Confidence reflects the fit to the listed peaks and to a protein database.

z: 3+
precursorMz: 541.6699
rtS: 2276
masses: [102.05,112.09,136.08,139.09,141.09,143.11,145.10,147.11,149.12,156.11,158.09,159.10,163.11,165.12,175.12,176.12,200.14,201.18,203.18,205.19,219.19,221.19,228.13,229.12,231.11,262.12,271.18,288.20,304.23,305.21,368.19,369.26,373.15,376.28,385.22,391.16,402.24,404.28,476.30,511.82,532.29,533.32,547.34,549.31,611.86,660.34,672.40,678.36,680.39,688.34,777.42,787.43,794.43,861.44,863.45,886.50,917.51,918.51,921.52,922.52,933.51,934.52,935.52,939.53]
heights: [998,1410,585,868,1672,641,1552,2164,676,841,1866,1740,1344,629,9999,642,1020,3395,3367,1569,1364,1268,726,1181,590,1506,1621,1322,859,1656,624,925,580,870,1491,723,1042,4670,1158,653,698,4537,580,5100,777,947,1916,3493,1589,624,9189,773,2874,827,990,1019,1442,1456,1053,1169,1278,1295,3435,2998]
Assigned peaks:
175.12	y1 +R
288.20	y2 +L
672.40	y6
787.43	y7 +D
886.50	y8 +V
369.26	b1^2+ +(itraq8)-K(itraq8)
476.30	b3^2+ +VD
511.82	b4^2+ +A
547.34	b5^2+ +A
611.86	b6^2+ +E
158.09	y1-17
271.18	y2-17
385.22	y7-18^2+
102.05	Imm-E
112.09	Imm-R-17
176.12	y1 M+1
ID: (itraq8)-K(itraq8)VDAAELLR
Reliability: almost certain
Matched intensity: 24% | Bonds covered: 8 of 8 | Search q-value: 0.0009 | Organism: Capra hircus | Order not shown by the fragments: none

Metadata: Species: Capra hircus. Sample conditions: strain: Anhui white goat; material: ovary; itraq mix: prepubertal and pubertal ovaries. The proteins were cleaved with trypsin. The mass spectrometer used for acquisition was Q Exactive HF.